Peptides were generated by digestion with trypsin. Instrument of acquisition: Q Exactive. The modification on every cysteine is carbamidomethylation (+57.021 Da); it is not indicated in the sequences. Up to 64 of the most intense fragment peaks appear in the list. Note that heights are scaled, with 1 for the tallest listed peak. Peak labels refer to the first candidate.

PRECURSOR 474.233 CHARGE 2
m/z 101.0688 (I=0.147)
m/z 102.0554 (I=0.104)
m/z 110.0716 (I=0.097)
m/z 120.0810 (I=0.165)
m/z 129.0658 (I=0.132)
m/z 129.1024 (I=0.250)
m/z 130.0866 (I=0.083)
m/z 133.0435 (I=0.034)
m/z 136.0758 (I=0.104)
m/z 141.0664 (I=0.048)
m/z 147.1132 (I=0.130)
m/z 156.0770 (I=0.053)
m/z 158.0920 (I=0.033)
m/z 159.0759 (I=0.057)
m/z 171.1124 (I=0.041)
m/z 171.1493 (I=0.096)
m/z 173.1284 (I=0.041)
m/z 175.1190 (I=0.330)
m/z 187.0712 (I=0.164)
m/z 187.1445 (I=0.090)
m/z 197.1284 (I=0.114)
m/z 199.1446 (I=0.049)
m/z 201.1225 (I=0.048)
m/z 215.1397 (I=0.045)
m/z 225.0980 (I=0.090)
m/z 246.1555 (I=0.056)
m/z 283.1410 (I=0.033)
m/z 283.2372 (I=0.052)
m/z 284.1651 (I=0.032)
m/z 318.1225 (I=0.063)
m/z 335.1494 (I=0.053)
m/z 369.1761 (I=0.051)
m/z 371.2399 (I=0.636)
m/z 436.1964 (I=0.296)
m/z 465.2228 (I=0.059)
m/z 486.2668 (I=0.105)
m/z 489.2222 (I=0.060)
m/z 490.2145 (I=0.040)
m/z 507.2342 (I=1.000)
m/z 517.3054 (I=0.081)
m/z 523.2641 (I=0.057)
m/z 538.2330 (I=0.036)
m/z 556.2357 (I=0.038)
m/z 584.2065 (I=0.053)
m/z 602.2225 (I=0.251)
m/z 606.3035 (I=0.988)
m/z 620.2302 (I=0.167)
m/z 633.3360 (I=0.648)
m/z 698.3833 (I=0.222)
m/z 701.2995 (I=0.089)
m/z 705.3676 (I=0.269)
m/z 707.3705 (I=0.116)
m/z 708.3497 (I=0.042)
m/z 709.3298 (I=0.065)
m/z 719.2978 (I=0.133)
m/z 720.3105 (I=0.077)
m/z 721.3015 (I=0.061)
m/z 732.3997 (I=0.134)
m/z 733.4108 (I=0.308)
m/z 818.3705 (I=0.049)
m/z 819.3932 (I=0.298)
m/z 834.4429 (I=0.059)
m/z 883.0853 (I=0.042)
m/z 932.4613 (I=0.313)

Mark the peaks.
y1 at 175.1190; y3 at 371.2399; y4 at 486.2668; y5 at 633.3360; y7 at 819.3932; b2 at 129.0658; a3 at 158.0920; prec-H2O^2 at 465.2228; Imm-E at 102.0554; Imm-F at 120.0810

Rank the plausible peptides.
GAGEFDPVR 99%
Further peaks fit a co-eluting peptide: GDM(+15.99)TGAAVVVATCR, charge 3, m/z 475.23; its peaks: y2 at 335.1494; y3 at 436.1964; y4 at 507.2342; y5 at 606.3035; b7 at 620.2302; y6 at 705.3676; b8 at 719.2978; b9 at 818.3705